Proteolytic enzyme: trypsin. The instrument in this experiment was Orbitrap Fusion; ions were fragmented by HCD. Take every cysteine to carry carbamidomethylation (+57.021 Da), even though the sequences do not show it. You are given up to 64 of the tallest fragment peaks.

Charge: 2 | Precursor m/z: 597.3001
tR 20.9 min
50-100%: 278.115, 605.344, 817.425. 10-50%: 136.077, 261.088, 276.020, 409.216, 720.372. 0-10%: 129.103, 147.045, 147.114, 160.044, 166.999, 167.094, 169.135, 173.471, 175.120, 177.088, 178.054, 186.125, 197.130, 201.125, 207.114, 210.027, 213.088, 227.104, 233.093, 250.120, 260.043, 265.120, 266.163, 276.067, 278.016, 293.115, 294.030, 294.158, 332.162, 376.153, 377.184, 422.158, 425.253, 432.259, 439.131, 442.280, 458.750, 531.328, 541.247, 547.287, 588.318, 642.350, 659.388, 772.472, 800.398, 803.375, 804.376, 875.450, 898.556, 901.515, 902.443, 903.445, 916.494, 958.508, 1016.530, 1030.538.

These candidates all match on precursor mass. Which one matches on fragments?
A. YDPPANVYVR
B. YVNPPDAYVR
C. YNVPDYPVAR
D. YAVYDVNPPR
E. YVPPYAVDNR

C, namely YNVPDYPVAR. b and y ion matches: 3 for A, 6 for B, 11 for C, 2 for D and 2 for E.

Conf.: 0.99
Peak assignments:
immonium Y	136.08
int VP-CO	169.14
y1	175.12
int VP	197.13
int PD	213.09
a2	250.12
b2-NH3	261.09
b2	278.12
int PDY	376.15
b3	377.18
y7++	409.22
y4-NH3	425.25
y4	442.28
y8++	458.75
y5-NH3	588.32
y5	605.34
y6	720.37
y7-NH3	800.40
y7	817.43
y8	916.49
y9	1030.54